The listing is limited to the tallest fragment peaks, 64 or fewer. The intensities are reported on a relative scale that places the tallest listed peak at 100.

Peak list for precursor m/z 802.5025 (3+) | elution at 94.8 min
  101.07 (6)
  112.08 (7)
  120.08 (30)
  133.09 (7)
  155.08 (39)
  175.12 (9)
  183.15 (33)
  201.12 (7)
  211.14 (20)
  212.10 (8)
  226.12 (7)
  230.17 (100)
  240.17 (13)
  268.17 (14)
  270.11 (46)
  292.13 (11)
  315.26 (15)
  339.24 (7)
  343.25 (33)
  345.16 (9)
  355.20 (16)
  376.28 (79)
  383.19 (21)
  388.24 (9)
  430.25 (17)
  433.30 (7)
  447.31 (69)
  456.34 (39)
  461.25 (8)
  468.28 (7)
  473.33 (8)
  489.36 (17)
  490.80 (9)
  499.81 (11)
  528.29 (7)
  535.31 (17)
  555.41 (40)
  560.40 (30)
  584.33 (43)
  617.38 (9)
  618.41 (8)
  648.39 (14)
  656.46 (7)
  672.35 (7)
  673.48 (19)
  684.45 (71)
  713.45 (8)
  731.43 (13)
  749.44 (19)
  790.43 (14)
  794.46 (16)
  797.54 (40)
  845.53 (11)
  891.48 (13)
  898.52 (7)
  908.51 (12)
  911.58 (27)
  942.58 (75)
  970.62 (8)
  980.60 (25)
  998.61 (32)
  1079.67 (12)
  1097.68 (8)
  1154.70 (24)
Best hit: (+229.16)-LLVELNSVGPLVPGDLIAK(+229.16)
Match probability: 99%
PTMs: a TMT 6/10/11-plex tag on the N-terminus and a TMT 6/10/11-plex tag on K19
Calculated mass: 2404.4711 Da
Precursor error: +6.1 ppm
Intensity explained: 68%
Protein's organism: Mus musculus
Observed mass: 2404.486 Da
Assigned peaks:
y1 +K(+229.16)	376.28
y2 +A	447.31
y3 +I	560.40
y4 +L	673.48
y6 +GD	845.53
y7 +P	942.58
b1 +(+229.16)-L	343.25
b2 +L	456.34
b3 +V	555.41
b4 +E	684.45
b5 +L	797.54
b6 +N	911.58
b7 +S	998.61
b8 +V	1097.68
b9 +G	1154.70
y4-NH3	656.46
b7-H2O	980.60
b8-H2O	1079.67
a1	315.26
a7	970.62
internal GP	155.08
internal PL-CO	183.15
internal PL	211.14
internal GPL	268.17
internal PGD	270.11
internal PGDL	383.19
tag ion	230.17

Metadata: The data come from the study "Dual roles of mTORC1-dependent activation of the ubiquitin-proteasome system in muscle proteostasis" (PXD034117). The biological material was derived from Mus musculus. The sample: material: skeletal muscle. Protein digestion was performed with trypsin. Run on Q Exactive HF.